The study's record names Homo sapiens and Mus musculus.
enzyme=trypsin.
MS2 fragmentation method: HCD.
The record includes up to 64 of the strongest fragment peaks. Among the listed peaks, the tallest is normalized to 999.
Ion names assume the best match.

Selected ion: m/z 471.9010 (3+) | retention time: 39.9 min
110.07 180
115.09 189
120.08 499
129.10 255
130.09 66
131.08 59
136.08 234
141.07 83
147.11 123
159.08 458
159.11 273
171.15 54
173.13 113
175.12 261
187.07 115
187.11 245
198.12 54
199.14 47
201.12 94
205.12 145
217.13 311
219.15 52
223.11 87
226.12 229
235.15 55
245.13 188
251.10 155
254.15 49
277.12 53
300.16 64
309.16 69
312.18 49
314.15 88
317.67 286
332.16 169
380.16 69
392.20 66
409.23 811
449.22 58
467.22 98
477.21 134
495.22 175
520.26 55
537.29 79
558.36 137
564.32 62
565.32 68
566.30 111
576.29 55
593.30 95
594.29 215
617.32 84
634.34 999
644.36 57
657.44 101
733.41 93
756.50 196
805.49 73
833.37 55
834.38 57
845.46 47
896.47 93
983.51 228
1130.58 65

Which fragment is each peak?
[(175.12, "y1+ +R"), (312.18, "y2+ +H"), (409.23, "y3+ +P"), (205.12, "y3++"), (537.29, "y4+ +Q"), (634.34, "y5+ +P"), (317.67, "y5++"), (733.41, "y6+ +V"), (896.47, "y7+ +Y"), (983.51, "y8+ +S"), (1130.58, "y9+ +F"), (187.07, "b2+ +DA"), (392.20, "y3-NH3+"), (520.26, "y4-NH3+"), (617.32, "y5-NH3+"), (309.16, "y5-NH3++"), (159.08, "a2+"), (198.12, "internal-PQ-CO"), (217.13, "internal-PF-CO"), (223.11, "internal-SY-CO"), (226.12, "internal-PQ"), (245.13, "internal-PF"), (251.10, "internal-SY"), (314.15, "internal-PFS-H2O"), (332.16, "internal-PFS"), (495.22, "internal-PFSY"), (594.29, "internal-PFSYV"), (110.07, "Imm-H"), (120.08, "Imm-F"), (136.08, "Imm-Y")]

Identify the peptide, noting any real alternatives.
DAPFSYVPQPHR, 99%

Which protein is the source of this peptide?
Cadherin-15 (Cdh15, P33146, Mus musculus), residues 692 to 703.

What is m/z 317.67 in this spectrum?
Assignment for m/z 317.67: y5++, i.e. the last 5 residues (PQPHR), charge 2+.

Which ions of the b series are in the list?
b2.

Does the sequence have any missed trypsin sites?
Count: 0.